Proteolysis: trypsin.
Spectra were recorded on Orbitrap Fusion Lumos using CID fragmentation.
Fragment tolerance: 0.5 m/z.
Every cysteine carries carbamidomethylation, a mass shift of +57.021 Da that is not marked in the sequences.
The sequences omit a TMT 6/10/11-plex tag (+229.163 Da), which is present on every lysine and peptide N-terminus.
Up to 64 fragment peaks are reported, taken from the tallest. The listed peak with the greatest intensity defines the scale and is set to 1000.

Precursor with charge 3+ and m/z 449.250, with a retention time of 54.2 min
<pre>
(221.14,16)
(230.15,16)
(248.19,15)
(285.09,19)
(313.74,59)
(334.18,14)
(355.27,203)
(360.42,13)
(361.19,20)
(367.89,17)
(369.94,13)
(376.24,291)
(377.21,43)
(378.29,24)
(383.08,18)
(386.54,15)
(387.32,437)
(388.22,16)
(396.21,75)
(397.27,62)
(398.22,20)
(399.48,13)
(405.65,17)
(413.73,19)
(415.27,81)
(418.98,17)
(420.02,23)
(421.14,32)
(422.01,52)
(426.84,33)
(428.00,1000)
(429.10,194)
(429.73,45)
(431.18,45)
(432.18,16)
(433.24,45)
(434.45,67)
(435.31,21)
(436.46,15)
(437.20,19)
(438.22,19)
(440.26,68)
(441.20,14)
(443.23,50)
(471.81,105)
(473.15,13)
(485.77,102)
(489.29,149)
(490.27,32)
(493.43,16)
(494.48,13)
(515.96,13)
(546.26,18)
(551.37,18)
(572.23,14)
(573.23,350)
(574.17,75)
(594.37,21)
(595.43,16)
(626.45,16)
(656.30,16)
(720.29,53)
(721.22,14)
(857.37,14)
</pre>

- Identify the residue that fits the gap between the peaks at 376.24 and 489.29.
  A gap of 113.05 fits leucine or isoleucine (L/I), residue mass 113.08.

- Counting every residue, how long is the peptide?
  A total of 7 residues.

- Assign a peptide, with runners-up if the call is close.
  {"MPDM(ox)HIK": "95%"}

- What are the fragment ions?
  y3 2+: 313.74
y1: 376.24
y1 iso1: 377.21
y4 2+: 387.32
b2-H2O: 440.26
b2-H2O iso1: 441.20
b6 2+: 485.77
y2: 489.29
y2 iso1: 490.27
b3: 573.23
b3 iso1: 574.17
b4: 720.29
b4 iso1: 721.22